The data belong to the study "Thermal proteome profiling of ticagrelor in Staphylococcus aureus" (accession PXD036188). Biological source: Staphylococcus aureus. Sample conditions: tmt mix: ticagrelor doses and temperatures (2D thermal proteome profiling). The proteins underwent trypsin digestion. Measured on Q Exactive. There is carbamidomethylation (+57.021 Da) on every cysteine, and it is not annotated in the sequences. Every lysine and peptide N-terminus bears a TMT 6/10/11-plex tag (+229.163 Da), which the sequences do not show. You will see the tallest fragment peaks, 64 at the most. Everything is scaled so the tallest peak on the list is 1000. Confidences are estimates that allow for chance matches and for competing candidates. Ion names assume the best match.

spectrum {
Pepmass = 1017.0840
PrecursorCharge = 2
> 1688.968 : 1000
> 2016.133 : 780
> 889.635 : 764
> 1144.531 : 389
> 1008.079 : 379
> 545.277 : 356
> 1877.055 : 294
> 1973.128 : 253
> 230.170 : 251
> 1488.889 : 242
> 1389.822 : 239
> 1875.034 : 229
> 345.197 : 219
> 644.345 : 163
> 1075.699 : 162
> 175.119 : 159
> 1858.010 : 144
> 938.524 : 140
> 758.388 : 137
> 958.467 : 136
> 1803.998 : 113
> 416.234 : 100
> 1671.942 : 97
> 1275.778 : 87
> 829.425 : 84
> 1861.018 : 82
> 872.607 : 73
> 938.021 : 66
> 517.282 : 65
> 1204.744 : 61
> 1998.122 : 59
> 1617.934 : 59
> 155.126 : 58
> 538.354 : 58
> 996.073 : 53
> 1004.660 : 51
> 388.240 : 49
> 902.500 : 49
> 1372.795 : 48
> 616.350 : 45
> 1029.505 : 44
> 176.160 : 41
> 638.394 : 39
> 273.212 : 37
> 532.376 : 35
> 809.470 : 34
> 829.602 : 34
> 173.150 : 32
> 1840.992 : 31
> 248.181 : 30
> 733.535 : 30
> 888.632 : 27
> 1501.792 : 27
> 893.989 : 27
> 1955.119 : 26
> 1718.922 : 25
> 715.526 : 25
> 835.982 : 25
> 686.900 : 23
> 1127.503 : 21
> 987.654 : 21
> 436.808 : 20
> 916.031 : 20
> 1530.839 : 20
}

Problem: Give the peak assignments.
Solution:
| m/z | ion |
|---|---|
| 175.12 | y(1) +R |
| 532.38 | y(2) +K |
| 889.64 | y(3) +K |
| 1004.66 | y(4) +D |
| 1075.70 | y(5) +A |
| 1204.74 | y(6) +E |
| 1275.78 | y(7) +A |
| 638.39 | y(7)^2 |
| 1389.82 | y(8) +N |
| 1488.89 | y(9) +V |
| 1617.93 | y(10) +E |
| 809.47 | y(10)^2 |
| 1688.97 | y(11) +A |
| 345.20 | b(1) +D |
| 416.23 | b(2) +A |
| 545.28 | b(3) +E |
| 644.35 | b(4) +V |
| 758.39 | b(5) +N |
| 829.43 | b(6) +A |
| 958.47 | b(7) +E |
| 1029.51 | b(8) +A |
| 1144.53 | b(9) +D |
| 1501.79 | b(10) +K |
| 872.61 | y(3)-NH3 |
| 1372.80 | y(8)-NH3 |
| 686.90 | y(8)-NH3^2 |
| 1671.94 | y(11)-NH3 |
| 835.98 | y(11)-H2O^2 |
| 1127.50 | b(9)-NH3 |
| 388.24 | a(2) |
| 517.28 | a(3) |
| 616.35 | a(4) |
| 1008.08 | prec-H2O^2 |
| 715.53 | int KK |
| 230.17 | intact tag |

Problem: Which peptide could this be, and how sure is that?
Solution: DAEVNAEADKKR
Match confidence: 99%

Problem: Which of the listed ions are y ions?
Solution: y1, y2, y3, y4, y5, y6, y7, y8, y9, y10 and y11.

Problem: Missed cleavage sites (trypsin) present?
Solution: The number of missed sites is 2: after K10 and K11.

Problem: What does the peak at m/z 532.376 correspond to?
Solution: m/z 532.376 is labelled y(2), which refers to the last 2 residues (KR), charge 1+.

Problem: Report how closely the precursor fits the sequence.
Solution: The theoretical m/z is 1017.0834, which gives an error of +0.6 ppm.